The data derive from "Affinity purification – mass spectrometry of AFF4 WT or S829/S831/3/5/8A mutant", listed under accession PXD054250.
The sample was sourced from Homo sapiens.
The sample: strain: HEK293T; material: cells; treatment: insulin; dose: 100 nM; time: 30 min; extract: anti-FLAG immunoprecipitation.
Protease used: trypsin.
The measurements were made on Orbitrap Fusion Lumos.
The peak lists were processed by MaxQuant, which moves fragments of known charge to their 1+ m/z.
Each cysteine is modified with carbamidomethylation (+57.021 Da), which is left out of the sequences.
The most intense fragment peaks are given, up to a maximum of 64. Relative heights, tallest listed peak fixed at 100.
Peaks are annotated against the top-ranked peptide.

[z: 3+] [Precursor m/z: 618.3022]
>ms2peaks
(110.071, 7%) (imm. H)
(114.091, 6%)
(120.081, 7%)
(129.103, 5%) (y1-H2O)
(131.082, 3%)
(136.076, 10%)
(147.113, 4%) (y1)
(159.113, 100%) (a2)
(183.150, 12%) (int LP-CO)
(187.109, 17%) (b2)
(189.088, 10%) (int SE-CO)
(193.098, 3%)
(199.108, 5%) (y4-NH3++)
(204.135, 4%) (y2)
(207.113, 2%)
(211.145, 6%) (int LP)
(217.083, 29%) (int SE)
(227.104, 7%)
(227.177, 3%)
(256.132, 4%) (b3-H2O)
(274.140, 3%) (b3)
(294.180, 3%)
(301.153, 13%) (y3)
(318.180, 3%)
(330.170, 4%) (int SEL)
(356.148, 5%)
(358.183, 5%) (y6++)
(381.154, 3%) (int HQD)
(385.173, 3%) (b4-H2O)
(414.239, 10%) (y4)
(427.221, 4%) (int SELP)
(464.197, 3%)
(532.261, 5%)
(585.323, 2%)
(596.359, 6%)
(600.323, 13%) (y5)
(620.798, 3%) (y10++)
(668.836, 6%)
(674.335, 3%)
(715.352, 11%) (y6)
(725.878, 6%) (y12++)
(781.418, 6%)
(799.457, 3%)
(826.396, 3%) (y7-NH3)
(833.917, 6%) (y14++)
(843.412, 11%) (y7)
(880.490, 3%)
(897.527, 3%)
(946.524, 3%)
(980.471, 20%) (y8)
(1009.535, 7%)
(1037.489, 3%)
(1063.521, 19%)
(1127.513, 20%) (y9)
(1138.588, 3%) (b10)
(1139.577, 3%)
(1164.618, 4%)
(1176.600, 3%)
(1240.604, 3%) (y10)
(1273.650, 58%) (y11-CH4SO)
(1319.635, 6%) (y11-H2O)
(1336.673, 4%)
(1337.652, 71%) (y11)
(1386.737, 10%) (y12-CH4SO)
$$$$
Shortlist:
* SVSELPIM[Oxidation]HQDWLN[Ammonia-loss]GK, probability 0.70